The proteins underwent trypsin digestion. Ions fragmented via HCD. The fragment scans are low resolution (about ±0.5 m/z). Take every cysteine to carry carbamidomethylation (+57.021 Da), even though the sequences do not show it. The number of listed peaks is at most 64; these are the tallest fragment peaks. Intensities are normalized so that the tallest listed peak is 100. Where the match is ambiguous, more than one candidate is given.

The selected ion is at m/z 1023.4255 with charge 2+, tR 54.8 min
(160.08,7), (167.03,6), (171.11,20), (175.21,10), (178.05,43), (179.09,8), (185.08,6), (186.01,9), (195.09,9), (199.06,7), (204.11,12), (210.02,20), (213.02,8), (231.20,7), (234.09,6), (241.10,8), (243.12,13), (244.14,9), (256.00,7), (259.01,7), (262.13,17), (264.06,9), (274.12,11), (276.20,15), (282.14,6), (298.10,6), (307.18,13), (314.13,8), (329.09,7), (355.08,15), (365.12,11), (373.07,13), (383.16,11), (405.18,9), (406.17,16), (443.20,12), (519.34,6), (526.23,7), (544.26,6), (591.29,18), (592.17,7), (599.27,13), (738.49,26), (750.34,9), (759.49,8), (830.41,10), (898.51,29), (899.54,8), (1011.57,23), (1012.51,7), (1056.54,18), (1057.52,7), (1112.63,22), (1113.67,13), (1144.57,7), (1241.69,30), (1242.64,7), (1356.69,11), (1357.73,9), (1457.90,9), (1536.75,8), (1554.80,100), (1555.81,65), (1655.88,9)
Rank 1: ETCTPTDETLCFGEETR
Conf.: 99%
Lower-ranked matches: nothing close
Modifications: only the fixed ones | Chemical formula: C82H128N22O35S2 | Precursor error: +0.5 ppm | Matched intensity: 50% | Cleavages seen: 14 of 16 | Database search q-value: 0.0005 | Measured neutral mass: 2044.836 Da
Peak assignments:
(160.08,7) [?], (167.03,6) [?], (171.11,20) [?], (175.21,10) [y1], (178.05,43) [?], (179.09,8) [?], (185.08,6) [?], (186.01,9) [?], (195.09,9) [?], (199.06,7) [?], (204.11,12) [?], (210.02,20) [?], (213.02,8) [?], (231.20,7) [b2], (234.09,6) [?], (241.10,8) [?], (243.12,13) [?], (244.14,9) [?], (256.00,7) [?], (259.01,7) [?], (262.13,17) [?], (264.06,9) [?], (274.12,11) [?], (276.20,15) [y2], (282.14,6) [?], (298.10,6) [?], (307.18,13) [?], (314.13,8) [?], (329.09,7) [?], (355.08,15) [?], (365.12,11) [?], (373.07,13) [?], (383.16,11) [?], (405.18,9) [y3], (406.17,16) [?], (443.20,12) [?], (519.34,6) [?], (526.23,7) [?], (544.26,6) [?], (591.29,18) [y5], (592.17,7) [y5 isotope], (599.27,13) [?], (738.49,26) [y6], (750.34,9) [?], (759.49,8) [?], (830.41,10) [?], (898.51,29) [y7], (899.54,8) [y7 isotope], (1011.57,23) [y8], (1012.51,7) [y8 isotope], (1056.54,18) [?], (1057.52,7) [?], (1112.63,22) [y9], (1113.67,13) [y9 isotope], (1144.57,7) [?], (1241.69,30) [y10], (1242.64,7) [y10 isotope], (1356.69,11) [y11], (1357.73,9) [y11 isotope], (1457.90,9) [y12], (1536.75,8) [y13-H2O], (1554.80,100) [y13], (1555.81,65) [y13 isotope], (1655.88,9) [y14]